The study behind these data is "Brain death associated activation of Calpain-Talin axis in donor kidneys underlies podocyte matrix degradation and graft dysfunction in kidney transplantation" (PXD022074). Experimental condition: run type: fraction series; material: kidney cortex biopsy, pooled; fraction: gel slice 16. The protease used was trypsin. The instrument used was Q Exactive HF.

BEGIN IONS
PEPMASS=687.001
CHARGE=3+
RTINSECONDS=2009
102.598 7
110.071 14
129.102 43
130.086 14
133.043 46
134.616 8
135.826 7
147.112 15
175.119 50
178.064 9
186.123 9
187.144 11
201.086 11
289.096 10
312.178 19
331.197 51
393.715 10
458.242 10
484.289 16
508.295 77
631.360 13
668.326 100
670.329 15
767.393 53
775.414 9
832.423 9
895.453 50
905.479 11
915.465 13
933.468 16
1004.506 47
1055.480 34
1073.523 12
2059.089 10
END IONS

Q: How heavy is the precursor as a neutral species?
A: Mass (neutral) 2057.981 Da, computed as (m/z − 1.00728) × 3.

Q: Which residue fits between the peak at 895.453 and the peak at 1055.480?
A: The peaks are 160.027 apart, matching cysteine (C) with carbamidomethylation with residue mass 160.031.

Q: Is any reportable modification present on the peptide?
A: Yes, as follows: carbamidomethylation on C11 and carbamidomethylation on C14.

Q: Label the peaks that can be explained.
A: 175.119 y1 +R, 312.178 y2 +H, 508.295 y4 +PV, 668.326 y5 +C(+57.02), 767.393 y6 +V, 895.453 y7 +Q, 1055.480 y8 +C(+57.02), 484.289 b4, 631.360 b5 +F, 775.414 b7 +GS, 832.423 b8 +G, 933.468 b9 +T, 1004.506 b10 +A, 915.465 b9-H2O, 458.242 b9-H2O(2+), 905.479 a9, 289.096 internal-C(+57.02)Q, 110.071 H immonium, 133.043 C(cam) immonium

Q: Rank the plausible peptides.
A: VREVFGSGTAC(+57.02)QVC(+57.02)PVHR [secure, 99%]

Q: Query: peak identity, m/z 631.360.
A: The ion b5 accounts for m/z 631.360: the first 5 residues (VREVF), charge 1+.